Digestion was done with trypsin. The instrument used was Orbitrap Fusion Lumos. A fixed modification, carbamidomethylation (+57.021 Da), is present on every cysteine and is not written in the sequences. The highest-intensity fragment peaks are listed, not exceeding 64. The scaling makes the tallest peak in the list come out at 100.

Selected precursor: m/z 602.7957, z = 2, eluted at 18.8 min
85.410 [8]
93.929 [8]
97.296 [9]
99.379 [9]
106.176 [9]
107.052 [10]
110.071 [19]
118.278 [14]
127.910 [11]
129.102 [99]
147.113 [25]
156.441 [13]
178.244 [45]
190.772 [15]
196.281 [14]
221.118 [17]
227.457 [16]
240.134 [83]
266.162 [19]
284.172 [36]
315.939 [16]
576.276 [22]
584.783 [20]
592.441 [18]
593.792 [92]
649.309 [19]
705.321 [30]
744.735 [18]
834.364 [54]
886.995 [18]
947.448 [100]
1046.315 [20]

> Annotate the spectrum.
110.071 is immonium H | 129.102 is y1-H2O | 147.113 is y1 | 240.134 is b2-H2O | 266.162 is y2-H2O | 284.172 is y2 | 576.276 is y4 | 593.792 is precursor-H2O++ | 705.321 is y5 | 834.364 is y6 | 947.448 is y7

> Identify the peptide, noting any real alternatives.
EKLEEYQ[Deamidated]HK (98%)

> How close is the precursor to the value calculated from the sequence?
theoretical_mz=602.7959; error=-0.3 ppm.

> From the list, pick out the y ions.
y1, y2, y4, y5, y6 and y7.

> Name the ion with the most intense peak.
m/z 947.448, ion y7, the last 7 residues (LEEYQHK), charge 1+.

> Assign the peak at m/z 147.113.
What appears at m/z 147.113 is y1, namely the last residue (K), charge 1+.